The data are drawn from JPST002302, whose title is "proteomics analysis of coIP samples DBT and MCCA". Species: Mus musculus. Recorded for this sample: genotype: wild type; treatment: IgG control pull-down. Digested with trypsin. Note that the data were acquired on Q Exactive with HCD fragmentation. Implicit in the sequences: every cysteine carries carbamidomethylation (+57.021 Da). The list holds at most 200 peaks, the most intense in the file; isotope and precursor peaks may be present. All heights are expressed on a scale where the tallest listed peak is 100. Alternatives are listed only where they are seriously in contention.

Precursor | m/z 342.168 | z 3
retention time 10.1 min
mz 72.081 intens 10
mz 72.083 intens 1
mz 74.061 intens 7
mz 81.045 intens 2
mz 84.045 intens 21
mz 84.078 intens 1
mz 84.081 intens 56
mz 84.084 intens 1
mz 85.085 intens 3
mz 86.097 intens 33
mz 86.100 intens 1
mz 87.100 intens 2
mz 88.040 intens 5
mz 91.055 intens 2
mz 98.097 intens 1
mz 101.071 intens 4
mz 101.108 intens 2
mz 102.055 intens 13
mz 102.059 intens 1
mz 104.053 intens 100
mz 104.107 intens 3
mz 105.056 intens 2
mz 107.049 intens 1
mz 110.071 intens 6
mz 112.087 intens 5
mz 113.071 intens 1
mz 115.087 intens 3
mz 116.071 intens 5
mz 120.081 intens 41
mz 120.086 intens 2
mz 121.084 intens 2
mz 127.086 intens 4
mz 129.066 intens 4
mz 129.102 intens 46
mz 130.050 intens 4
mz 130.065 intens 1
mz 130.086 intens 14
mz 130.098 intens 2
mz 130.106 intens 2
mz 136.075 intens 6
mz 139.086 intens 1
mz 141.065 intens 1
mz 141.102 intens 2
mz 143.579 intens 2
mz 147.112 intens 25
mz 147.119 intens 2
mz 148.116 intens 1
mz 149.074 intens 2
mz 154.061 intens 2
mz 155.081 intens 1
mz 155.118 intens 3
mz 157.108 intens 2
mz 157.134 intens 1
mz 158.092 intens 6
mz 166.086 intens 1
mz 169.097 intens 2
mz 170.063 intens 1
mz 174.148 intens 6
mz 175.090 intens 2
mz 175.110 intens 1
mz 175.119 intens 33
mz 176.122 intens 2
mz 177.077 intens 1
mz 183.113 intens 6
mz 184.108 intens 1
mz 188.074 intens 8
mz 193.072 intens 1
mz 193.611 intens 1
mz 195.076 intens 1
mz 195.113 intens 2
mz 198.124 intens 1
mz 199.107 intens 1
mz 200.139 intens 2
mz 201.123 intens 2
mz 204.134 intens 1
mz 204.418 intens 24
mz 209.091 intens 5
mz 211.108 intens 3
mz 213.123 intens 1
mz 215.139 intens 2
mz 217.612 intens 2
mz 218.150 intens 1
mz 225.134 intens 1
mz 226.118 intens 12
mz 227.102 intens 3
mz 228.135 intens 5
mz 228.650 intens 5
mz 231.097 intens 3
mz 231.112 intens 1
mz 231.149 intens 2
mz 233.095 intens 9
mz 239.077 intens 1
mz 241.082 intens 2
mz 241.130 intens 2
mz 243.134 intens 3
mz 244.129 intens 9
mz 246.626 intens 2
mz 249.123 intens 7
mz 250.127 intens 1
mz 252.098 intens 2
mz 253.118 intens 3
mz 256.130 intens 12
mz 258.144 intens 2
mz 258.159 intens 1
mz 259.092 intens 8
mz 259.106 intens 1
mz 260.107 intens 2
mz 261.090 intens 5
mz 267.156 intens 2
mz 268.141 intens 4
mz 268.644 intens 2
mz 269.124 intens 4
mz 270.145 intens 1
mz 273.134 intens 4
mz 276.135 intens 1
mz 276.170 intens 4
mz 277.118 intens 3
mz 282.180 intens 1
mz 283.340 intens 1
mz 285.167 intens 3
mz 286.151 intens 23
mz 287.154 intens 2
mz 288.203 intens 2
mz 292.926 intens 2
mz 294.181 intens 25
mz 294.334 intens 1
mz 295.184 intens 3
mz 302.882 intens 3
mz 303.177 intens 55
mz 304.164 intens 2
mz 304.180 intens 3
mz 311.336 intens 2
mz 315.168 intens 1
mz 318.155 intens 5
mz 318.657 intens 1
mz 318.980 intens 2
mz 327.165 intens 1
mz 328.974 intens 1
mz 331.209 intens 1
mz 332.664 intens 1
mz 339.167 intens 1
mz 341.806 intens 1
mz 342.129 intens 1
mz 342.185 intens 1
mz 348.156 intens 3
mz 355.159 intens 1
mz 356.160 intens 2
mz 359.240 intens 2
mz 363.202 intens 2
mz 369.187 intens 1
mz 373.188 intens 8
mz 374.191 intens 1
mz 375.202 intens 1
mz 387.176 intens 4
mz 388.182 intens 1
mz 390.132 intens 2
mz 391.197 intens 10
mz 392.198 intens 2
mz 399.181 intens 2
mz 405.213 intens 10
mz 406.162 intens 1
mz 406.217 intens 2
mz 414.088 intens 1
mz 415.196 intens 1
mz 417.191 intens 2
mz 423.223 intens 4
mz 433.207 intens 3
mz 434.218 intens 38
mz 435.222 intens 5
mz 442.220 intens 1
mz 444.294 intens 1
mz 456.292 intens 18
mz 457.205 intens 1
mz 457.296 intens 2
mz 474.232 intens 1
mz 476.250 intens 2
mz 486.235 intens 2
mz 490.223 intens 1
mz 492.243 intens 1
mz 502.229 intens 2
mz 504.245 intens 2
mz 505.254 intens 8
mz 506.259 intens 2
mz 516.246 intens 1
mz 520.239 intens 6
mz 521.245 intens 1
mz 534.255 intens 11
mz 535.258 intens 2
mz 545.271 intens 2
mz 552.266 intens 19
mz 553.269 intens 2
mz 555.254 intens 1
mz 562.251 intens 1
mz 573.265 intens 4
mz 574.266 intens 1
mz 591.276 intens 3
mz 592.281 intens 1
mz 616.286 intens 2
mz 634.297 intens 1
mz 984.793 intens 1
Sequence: DKFEAMQR
Certainty: 99%
Modifications: none
Molecular formula: C43H69N13O14S
Theoretical neutral mass: 1023.4808 Da
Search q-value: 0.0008
Protein: Nexilin (Nexn, A0A0G2JEX1)
Residues: 33-40
Taxon: Mus musculus
Order not shown by the fragments: D1-K2
Assignments: immonium E-18 = 84.045, immonium K-17 = 84.081, immonium K-17+i = 85.085, a1 = 88.040, immonium Q = 101.071, immonium K = 101.108, immonium E = 102.055, immonium M = 104.053, immonium M+i = 105.056, immonium R-17 = 112.087, immonium F = 120.081, immonium F+i = 121.084, y2-17(2+) = 143.579, y1-18 = 157.108, y1-17 = 158.092, y1 = 175.119, y1+i = 176.122, y3(2+) = 217.612, b2-18 = 226.118, b2-17 = 227.102, b2 = 244.129, y2-18 = 285.167, y2-17 = 286.151, y2-17+i = 287.154, y2 = 303.177, y2+i = 304.180, int(FEA) = 348.156, a3 = 363.202, b3-18 = 373.188, b3-18+i = 374.191, b3 = 391.197, b3+i = 392.198, int(KFE) = 405.213, int(KFE)+i = 406.217, y3-17 = 417.191, y3 = 434.218, y3+i = 435.222, int(KFEA) = 476.250, a4 = 492.243, b4-18 = 502.229, y4 = 505.254, y4+i = 506.259, b4 = 520.239, b4+i = 521.245, b5-18 = 573.265, b5-18+i = 574.266, b5 = 591.276, b5+i = 592.281, y5-18 = 616.286, y5 = 634.297